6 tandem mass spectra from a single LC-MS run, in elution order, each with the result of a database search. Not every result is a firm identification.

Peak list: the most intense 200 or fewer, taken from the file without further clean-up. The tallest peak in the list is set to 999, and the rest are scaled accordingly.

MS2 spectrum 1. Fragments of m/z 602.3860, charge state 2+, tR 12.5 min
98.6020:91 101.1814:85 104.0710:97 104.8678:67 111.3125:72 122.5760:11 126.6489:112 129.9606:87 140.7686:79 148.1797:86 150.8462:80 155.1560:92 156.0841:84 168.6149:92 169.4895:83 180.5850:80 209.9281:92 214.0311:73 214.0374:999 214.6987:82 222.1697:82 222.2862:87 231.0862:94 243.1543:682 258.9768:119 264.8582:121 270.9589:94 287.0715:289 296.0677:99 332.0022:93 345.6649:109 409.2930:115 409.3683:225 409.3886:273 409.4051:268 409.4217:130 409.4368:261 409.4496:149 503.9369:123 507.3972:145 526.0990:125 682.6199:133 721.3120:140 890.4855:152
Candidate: unknown

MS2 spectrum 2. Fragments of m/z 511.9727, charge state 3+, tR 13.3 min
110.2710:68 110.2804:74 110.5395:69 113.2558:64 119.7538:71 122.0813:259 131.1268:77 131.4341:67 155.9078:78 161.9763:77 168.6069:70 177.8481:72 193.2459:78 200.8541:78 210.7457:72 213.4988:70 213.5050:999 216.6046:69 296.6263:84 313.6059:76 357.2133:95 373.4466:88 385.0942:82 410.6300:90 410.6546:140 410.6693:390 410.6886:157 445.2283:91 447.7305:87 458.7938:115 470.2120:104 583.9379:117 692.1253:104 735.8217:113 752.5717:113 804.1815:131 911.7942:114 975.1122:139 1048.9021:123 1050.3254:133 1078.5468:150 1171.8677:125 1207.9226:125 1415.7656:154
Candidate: no peptide assigned

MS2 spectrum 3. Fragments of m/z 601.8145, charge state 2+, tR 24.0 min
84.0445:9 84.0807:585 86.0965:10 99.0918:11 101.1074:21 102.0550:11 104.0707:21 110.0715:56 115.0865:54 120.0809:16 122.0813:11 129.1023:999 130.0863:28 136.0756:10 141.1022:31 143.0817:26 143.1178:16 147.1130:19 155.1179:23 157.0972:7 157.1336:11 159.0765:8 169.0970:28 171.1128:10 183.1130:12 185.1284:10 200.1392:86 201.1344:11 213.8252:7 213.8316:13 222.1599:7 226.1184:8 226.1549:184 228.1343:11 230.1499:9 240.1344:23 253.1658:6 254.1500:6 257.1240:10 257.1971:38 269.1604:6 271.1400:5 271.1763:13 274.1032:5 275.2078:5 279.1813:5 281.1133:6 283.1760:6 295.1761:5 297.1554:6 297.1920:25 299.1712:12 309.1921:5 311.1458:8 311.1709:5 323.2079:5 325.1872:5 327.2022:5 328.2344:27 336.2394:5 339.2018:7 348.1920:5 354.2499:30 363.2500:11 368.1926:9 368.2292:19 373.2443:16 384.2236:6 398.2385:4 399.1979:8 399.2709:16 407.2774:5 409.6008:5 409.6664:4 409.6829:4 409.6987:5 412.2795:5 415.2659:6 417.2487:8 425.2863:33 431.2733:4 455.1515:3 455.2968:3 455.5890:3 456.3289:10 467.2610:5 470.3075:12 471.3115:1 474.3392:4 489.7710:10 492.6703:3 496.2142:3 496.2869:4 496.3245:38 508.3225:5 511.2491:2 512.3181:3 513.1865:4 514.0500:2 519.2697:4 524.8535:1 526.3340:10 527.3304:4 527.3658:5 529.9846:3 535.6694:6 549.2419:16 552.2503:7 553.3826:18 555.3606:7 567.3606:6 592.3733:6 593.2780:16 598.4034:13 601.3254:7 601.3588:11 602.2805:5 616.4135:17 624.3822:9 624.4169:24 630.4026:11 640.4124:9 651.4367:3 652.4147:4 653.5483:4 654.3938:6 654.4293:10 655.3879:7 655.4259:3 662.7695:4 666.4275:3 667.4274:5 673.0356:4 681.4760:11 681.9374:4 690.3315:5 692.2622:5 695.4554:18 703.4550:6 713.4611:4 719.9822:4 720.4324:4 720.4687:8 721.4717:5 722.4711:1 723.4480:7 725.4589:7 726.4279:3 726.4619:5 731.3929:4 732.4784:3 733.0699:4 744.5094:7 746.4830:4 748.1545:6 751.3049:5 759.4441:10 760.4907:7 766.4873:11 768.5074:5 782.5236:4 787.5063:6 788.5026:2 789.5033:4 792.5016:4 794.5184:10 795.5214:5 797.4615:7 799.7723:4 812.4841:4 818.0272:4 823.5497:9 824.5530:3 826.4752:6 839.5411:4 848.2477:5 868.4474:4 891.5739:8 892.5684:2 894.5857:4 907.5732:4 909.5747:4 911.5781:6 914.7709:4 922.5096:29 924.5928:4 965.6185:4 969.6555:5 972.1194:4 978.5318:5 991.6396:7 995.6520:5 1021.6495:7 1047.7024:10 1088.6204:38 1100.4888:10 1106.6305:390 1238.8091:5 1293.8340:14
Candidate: no peptide assigned

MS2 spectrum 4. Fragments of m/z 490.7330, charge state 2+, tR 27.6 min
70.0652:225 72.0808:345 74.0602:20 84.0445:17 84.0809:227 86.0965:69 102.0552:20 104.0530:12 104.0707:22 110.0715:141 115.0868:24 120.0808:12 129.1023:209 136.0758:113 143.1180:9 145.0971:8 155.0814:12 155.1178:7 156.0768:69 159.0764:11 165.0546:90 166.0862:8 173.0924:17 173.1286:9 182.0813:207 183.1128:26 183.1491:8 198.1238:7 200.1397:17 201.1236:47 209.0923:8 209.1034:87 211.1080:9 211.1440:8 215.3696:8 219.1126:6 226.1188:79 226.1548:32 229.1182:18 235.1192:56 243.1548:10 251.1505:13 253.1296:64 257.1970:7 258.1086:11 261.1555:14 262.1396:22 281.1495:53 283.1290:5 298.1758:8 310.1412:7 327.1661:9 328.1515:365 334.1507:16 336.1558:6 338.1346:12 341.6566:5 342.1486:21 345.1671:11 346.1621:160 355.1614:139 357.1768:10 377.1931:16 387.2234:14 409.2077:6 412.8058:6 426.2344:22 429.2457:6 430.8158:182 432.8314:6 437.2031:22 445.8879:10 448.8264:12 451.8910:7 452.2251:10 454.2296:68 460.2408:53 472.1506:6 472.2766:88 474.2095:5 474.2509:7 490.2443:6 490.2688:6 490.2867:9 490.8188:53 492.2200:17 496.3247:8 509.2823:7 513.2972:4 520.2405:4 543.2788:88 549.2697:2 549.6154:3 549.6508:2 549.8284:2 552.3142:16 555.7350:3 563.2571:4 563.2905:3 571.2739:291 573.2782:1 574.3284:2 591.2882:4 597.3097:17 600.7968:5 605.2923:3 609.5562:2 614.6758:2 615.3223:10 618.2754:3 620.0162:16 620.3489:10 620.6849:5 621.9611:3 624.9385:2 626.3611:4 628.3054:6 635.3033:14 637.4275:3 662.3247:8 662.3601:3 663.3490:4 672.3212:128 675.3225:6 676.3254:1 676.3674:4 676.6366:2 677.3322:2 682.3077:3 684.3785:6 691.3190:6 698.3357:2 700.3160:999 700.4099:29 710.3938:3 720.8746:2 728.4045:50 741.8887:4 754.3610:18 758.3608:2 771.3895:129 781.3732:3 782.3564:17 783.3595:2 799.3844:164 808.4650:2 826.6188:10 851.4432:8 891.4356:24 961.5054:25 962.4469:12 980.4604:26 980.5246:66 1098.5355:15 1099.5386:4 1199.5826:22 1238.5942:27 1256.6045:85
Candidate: HAHPQEVY
Match confidence: 0.85
Annotated peaks: y1 at 182.0813, y2 at 281.1495, y5 at 635.3033, b2 at 209.1034, b3 at 346.1621, b5 at 571.2739, b6 at 700.3160, b7 at 799.3844, y4-18 at 520.2405, y5-17 at 618.2754, b3-18 at 328.1515, b6-18 at 682.3077, b6-18^2 at 341.6566, b6-17^2 at 342.1486, b7-18 at 781.3732, b7-17 at 782.3564, a5 at 543.2788, a6 at 672.3212, a7 at 771.3895, precursor at 980.4604, int(PQ-28) at 198.1238, int(EV-28) at 201.1236, int(EV-18) at 211.1080, int(PQ) at 226.1188, int(EV) at 229.1182, int(HP) at 235.1192, int(QE) at 258.1086, int(PQE) at 355.1614, int(QEV) at 357.1768, int(PQEV) at 454.2296, int(HPQE) at 492.2200, imm P at 70.0652, imm V at 72.0808, imm E-18 at 84.0445, imm E at 102.0552, imm H at 110.0715, imm Y at 136.0758, b7-17 iso1 at 783.3595

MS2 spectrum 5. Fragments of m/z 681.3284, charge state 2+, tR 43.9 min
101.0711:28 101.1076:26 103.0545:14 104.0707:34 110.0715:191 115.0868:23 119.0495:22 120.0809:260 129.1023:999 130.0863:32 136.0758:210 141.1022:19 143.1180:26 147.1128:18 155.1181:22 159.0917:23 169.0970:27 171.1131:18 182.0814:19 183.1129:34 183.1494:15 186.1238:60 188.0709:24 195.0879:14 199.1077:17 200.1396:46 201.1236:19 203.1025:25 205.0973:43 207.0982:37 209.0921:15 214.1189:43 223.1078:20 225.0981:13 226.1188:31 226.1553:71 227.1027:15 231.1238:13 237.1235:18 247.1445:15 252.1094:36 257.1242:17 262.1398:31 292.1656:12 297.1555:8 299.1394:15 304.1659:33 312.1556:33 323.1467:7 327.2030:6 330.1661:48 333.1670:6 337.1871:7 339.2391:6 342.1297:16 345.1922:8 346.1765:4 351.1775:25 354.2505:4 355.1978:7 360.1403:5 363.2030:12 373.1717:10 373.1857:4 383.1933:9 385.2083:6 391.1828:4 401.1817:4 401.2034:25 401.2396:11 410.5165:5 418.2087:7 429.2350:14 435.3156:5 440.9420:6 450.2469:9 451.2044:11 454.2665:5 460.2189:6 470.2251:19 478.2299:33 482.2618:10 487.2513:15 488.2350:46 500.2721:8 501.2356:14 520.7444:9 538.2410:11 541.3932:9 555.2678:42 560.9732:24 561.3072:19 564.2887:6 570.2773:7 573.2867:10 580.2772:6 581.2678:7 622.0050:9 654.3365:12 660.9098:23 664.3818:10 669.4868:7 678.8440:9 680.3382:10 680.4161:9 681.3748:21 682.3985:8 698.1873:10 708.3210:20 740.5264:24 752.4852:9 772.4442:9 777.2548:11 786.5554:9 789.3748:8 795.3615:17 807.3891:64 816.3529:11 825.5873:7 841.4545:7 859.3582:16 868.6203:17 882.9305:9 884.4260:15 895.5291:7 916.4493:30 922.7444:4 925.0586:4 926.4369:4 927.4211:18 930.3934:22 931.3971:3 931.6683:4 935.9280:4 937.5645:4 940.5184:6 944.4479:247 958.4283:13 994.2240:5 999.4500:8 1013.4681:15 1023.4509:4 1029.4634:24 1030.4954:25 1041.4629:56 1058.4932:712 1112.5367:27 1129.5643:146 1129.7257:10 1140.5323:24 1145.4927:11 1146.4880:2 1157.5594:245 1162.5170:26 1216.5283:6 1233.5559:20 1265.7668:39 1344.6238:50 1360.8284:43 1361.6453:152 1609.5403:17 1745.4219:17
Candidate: not identified

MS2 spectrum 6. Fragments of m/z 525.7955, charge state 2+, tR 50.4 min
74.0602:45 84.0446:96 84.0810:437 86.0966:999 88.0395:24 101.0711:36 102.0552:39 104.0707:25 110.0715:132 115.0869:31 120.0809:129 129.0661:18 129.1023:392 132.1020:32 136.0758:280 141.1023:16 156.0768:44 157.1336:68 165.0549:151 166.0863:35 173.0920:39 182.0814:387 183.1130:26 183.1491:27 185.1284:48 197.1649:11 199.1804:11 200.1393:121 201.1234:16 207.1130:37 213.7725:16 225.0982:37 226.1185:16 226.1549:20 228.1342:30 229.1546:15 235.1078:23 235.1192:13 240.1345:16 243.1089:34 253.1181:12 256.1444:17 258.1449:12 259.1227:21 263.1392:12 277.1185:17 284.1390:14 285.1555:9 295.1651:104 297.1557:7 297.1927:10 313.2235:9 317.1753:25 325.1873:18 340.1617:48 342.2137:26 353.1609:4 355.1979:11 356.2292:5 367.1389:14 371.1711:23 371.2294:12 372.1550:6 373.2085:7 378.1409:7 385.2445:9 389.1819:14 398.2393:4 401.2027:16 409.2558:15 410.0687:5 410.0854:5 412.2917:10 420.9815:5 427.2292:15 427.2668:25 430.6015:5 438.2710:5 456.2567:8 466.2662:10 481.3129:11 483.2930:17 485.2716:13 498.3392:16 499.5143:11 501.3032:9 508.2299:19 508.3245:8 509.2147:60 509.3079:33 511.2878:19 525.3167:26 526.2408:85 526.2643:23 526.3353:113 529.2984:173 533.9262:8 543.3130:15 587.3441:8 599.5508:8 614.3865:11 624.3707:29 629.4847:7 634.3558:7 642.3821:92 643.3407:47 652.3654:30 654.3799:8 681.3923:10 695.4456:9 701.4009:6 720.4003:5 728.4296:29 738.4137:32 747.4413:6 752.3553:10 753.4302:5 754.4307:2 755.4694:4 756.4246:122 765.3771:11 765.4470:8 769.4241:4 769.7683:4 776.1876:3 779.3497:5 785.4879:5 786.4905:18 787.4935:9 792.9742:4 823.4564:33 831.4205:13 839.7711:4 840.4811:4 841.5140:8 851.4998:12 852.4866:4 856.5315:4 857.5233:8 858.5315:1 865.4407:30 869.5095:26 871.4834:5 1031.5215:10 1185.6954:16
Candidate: LSKAEINLY
Match confidence: 0.85
Annotated peaks: y1 at 182.0814, y2 at 295.1651, b2 at 201.1234, b5 at 529.2984, b6 at 642.3821, b7 at 756.4246, b8 at 869.5095, b2-18 at 183.1130, b5-18 at 511.2878, b5-18^2 at 256.1444, b6-18 at 624.3707, b7-18 at 738.4137, b8-18 at 851.4998, b8-17 at 852.4866, a5 at 501.3032, a6 at 614.3865, a7 at 728.4296, a8 at 841.5140, int(KA) at 200.1393, int(IN) at 228.1342, imm E-18 at 84.0446, imm K-17 at 84.0810, imm L/I at 86.0966, imm E at 102.0552, imm Y at 136.0758

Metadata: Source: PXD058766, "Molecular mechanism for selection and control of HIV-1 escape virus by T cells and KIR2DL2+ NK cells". The study's record names Homo sapiens and Human immunodeficiency virus 1. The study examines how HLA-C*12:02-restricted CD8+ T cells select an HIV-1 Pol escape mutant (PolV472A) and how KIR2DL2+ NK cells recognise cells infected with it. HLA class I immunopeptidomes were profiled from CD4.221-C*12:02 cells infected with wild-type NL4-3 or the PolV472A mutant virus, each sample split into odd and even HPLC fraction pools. HLA class I-peptide complexes immunoprecipitated with W6/32 from infected cells, acid-eluted, RP-HPLC pre-fractionated into odd/even pools; nanoLC C18 60 min gradient, Q Exactive HF-X DDA, HCD. Experimental condition: strain: CD4.221-C*12:02; material: B lymphoblastoid cells; treatment: HIV-1 NL4-3 PolV472A infection; genotype: virus Pol V472A mutant; time: 3 days post infection; extract: HLA class I peptides (W6/32 immunoprecipitation); fraction: even fraction pool. No enzymatic digestion preceded the measurement of these peptides.